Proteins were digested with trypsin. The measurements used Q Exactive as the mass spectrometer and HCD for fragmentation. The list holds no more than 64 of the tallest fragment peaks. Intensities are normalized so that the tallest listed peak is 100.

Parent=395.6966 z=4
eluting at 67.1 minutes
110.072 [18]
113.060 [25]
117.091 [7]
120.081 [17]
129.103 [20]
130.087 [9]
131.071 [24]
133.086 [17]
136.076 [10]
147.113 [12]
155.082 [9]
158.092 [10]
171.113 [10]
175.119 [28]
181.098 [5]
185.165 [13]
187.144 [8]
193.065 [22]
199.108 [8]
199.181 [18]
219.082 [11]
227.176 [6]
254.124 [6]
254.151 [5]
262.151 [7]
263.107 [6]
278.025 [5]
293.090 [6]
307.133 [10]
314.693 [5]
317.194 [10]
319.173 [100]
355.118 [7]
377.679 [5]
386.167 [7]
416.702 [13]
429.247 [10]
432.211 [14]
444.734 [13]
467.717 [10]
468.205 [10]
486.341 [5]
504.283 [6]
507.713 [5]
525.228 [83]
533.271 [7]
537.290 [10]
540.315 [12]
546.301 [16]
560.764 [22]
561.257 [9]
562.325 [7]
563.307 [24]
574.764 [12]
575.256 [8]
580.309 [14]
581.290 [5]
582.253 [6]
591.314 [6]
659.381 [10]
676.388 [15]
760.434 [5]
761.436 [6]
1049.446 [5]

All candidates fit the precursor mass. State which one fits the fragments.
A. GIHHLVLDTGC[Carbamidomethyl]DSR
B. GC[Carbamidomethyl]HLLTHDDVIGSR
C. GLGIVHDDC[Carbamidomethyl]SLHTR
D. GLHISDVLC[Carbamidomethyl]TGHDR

Option B: GC[Carbamidomethyl]HLLTHDDVIGSR. The number of matched b and y ions is 3 for A, 10 for B, 2 for C and 2 for D.

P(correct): 0.99
Fragment assignments: 110.07 H immonium, 158.09 y1-NH3, 175.12 y1, 262.15 y2, 319.17 y3, 355.12 b3, 467.72 b8²⁺, 468.21 b4, 525.23 b9²⁺, 574.76 b10²⁺, 581.29 b5, 1049.45 b9